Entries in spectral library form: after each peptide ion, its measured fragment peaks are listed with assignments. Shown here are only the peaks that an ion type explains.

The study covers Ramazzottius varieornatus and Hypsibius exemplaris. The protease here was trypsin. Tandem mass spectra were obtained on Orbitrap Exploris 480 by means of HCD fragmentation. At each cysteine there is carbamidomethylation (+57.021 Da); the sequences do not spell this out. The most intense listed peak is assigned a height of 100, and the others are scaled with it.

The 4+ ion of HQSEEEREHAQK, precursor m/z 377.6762
200.104 [32] = internal-AQ
249.096 [59] = b2-NH3
257.161 [40] = y2-H2O
258.145 [51] = y2-NH3
266.124 [100] = b2
275.171 [19] = y2
299.823 [30] = y7+++
300.157 [30] = y7+++ iso1
335.145 [31] = b3-H2O
346.209 [59] = y3
353.157 [50] = b3
373.175 [40] = parent-H2O++++
373.426 [35] = parent-NH3++++
388.169 [18] = b9+++
449.229 [50] = y7++
482.200 [41] = b4
504.212 [20] = b8-H2O++
504.746 [19] = y8-H2O++
505.242 [40] = y8-NH3++
513.220 [70] = b8++
513.753 [71] = y8++
569.266 [16] = y9-H2O++
581.747 [49] = b9++
611.239 [16] = b5
612.776 [19] = y10-H2O++
617.272 [16] = b10++
621.786 [26] = y10++
1025.434 [16] = b8
Posterior probability: 0.99